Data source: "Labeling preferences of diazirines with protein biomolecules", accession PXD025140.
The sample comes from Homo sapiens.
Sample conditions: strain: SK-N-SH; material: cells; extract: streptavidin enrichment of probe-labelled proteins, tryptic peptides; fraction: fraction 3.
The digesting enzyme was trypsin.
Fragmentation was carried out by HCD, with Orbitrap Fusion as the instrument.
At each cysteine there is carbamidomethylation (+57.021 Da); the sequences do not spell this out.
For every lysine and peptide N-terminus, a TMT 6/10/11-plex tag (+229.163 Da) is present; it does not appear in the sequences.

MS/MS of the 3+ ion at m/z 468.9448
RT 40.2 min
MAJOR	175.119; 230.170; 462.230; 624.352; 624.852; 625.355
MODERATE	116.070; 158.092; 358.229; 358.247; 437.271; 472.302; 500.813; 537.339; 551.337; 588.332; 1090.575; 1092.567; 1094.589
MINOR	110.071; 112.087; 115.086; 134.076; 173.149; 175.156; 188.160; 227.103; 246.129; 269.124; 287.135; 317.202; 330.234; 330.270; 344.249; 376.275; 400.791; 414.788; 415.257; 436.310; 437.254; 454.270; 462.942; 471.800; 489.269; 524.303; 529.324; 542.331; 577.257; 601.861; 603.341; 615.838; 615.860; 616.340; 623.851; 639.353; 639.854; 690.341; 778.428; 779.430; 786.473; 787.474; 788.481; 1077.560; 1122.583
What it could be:
* QKIDGTER, 99%
Modifications: only the fixed ones
Formula: C54[13C]8H107N15[15N]2O19
Precursor error: -0.9 ppm
Share of listed intensity explained: 40%
Bond coverage: 7 of 7
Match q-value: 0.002
Measured neutral mass: 1403.813 Da
Residues whose order the peaks leave open: none
Marked peaks:
- Imm-R-17, 112.09
- y1-17, 158.09
- y1, 175.12
- whole tag, 230.17
- y2-17, 287.14
- a1, 330.23
- b1, 358.23
- b2^2, 358.25
- b3^2, 414.79
- y4, 462.23
- parent-18^3, 462.94
- b4^2, 472.30
- b5^2, 500.81
- y7^2, 524.30
- b6-18^2, 542.33
- b6^2, 551.34
- y5, 577.26
- b7^2, 615.86
- y6, 690.34